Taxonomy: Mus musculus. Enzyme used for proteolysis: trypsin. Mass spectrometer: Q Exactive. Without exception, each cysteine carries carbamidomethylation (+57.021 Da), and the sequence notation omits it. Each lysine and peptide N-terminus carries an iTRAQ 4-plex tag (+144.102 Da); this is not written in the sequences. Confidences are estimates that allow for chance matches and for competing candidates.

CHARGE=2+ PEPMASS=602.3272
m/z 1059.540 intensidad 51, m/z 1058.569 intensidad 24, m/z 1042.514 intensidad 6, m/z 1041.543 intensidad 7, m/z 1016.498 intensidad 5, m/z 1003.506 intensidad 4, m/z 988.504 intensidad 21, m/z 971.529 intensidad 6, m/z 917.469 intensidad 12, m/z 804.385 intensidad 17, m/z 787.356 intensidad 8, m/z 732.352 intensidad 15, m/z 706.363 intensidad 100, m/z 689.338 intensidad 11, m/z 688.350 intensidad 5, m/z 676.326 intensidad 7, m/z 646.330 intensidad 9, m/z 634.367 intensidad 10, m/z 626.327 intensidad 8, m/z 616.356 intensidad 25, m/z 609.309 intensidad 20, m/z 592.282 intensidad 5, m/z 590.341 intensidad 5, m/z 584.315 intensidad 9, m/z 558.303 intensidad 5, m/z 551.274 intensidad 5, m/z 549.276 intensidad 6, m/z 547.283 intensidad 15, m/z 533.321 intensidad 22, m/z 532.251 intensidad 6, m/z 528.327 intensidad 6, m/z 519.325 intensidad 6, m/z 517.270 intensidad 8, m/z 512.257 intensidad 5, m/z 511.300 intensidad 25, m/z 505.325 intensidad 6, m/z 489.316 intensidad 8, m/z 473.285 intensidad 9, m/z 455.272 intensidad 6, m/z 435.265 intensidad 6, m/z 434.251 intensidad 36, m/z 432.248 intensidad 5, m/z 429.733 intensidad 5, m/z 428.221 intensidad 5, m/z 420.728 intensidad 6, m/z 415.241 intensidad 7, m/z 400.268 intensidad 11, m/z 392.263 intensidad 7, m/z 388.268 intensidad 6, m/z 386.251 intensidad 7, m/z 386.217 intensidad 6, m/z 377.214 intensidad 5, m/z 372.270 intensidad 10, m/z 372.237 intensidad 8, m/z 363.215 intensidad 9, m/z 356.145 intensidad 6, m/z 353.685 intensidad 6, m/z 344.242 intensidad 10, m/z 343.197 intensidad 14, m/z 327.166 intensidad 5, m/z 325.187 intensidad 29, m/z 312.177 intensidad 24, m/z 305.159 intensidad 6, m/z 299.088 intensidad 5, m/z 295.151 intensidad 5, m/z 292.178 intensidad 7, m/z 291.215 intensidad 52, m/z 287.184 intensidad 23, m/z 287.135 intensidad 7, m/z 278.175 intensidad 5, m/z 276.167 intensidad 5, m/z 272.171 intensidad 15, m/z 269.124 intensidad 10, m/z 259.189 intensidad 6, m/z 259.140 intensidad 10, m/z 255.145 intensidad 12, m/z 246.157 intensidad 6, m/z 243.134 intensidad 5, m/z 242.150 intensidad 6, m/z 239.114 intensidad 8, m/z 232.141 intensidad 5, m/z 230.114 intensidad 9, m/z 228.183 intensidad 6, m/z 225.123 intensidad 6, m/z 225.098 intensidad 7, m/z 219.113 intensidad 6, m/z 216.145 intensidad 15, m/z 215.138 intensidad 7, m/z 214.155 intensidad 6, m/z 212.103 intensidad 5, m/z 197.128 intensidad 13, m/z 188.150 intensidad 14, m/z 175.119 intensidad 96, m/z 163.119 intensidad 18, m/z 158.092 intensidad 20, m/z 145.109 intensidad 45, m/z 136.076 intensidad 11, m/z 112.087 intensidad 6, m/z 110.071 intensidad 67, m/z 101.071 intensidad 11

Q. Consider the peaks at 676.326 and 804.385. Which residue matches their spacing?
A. The gap equals 128.059 and corresponds to glutamine (Q), which has a residue mass of 128.059.

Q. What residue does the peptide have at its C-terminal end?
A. That is arginine (R).

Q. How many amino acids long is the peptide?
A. Residue count: 10.

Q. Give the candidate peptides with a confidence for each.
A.
- AAIQESGVER [very strong, 99%]

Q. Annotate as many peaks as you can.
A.
101.071 immonium Q
112.087 immonium R-NH3
145.109 intact tag
158.092 y1-NH3
175.119 y1
188.150 a1
216.145 b1
259.189 a2
287.135 y2-NH3
287.184 b2
372.270 a3
400.268 b3
511.300 b4-NH3
528.327 b4
547.283 y5
676.326 y6
787.356 y7-NH3
804.385 y7
917.469 y8
988.504 y9

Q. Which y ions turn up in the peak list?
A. y1, y5, y6, y7, y8 and y9.

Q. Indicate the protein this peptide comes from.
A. Proteasome subunit beta type-6 (Psmb6, Q60692), residues 210 to 219.

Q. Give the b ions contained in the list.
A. b1, b2, b3 and b4.

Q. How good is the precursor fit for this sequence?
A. The theoretical value, m/z 602.3261, yields a relative error of +1.8 ppm.